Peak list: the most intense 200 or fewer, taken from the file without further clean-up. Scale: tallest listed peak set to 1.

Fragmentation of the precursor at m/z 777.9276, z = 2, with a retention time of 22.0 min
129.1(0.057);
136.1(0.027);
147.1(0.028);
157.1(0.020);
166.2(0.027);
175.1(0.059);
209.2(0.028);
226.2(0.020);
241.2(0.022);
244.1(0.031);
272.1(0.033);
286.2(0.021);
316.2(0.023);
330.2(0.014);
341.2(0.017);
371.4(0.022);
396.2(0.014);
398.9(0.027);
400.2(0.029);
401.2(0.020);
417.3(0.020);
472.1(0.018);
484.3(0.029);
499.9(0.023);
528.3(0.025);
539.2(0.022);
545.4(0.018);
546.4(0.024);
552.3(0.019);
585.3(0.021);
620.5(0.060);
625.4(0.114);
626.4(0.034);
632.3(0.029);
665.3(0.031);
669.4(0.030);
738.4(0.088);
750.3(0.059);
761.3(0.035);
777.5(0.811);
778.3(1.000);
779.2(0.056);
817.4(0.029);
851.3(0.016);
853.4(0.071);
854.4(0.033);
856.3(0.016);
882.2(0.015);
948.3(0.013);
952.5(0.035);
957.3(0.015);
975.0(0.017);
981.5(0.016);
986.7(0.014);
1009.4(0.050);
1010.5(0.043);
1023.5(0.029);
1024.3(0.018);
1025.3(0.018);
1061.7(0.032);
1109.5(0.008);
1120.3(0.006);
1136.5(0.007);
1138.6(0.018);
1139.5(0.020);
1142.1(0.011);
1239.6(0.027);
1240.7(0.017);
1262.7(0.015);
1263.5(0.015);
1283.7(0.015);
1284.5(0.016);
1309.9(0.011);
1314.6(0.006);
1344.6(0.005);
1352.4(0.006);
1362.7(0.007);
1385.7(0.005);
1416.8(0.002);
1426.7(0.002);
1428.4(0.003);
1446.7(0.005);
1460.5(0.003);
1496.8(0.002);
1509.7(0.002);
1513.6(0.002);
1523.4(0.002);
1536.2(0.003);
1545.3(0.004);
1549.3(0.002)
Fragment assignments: y1+ = 175.1, y2+ = 272.1, y3+ = 400.2, y4+ = 528.3, y5+ = 625.4, y6+ = 738.4, y7+ = 853.4, y8+ = 952.5, y10+ = 1138.6, y11+ = 1239.6, y11++ = 620.5, b3+ = 316.2, b8+ = 817.4, b12+ = 1283.7, y1-H2O+ = 157.1, b13-H2O+ = 1362.7, y5+ 13C = 626.4, y7+ 13C = 854.4, y11+ 13C = 1240.7
Candidate sequences: {"SDITEGVDIPKKPR": "99%"}
Molecular formula: C67H115N19O23; Calculated mass: 1553.8413 Da; Source protein: Integrator complex subunit 12 (INTS12, Q96CB8); Position in protein: 106-119; Measured neutral mass: 1553.841 Da

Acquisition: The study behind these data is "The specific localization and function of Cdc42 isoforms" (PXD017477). Sampled organism(s): Homo sapiens. The study asks whether the two splice isoforms of CDC42, the ubiquitous (CDC42u) and the brain isoform (CDC42b), bind different partners. GFP-tagged constitutively active forms of each isoform, and a GFP-only control, were expressed in HEK cells and pulled down with GFP-Trap beads. Co-precipitated proteins were identified by LC-MS/MS with 4 replicates per condition. Recorded for this sample: strain: HEK; material: cell lysate; extract: GFP-Trap immunoprecipitation, on-bead trypsin/LysC digest; time: 2 days after transfection. enzyme=trypsin. Setup: Orbitrap Fusion, HCD. Expect fragment mass errors of up to 0.5 m/z.